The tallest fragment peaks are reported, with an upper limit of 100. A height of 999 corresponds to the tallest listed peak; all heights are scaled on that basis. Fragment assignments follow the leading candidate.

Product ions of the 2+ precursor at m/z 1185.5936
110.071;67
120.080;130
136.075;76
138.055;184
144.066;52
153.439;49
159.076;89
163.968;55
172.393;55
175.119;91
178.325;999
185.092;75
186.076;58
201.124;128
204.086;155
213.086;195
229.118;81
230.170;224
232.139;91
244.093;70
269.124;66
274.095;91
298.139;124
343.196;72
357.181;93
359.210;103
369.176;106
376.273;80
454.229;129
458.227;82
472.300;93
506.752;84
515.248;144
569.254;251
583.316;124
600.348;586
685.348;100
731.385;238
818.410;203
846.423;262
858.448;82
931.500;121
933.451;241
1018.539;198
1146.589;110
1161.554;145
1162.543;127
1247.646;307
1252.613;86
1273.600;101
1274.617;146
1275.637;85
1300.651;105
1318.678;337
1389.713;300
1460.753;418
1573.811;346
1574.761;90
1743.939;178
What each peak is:
* 359.210 = b1
* 472.300 = b2
* 600.348 = b3
* 731.385 = b4
* 846.423 = b5
* 933.451 = b6
* 1161.554 = b8
* 1274.617 = b9
* 1573.811 = b12
* 213.086 = y2-H2O
* 454.229 = y4-H2O
* 569.254 = y5-H2O
* 230.170 = cleaved tag
Potential peptides:
  [TMT6plex]-EIQMDSPMLLADLPDLQDP (confidence 0.99)
PTMs: a TMT 6/10/11-plex tag on the N-terminus
Theoretical neutral mass: 2369.1697 Da
Error: +1.2 ppm
Matched intensity: 31%
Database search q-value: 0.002
Protein: Mitogen-activated protein kinase 7 (MAPK7, Q13164)
Observed mass: 2369.173 Da
Residues the ladder does not order: P7-M8, L10-D12, L13-P19

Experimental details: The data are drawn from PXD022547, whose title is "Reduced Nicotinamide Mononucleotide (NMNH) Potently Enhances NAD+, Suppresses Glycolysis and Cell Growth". Sample organism: Homo sapiens. Sample conditions: material: cultured cells. enzyme=trypsin. Precursors were fragmented using HCD; instrument: Orbitrap Fusion Lumos.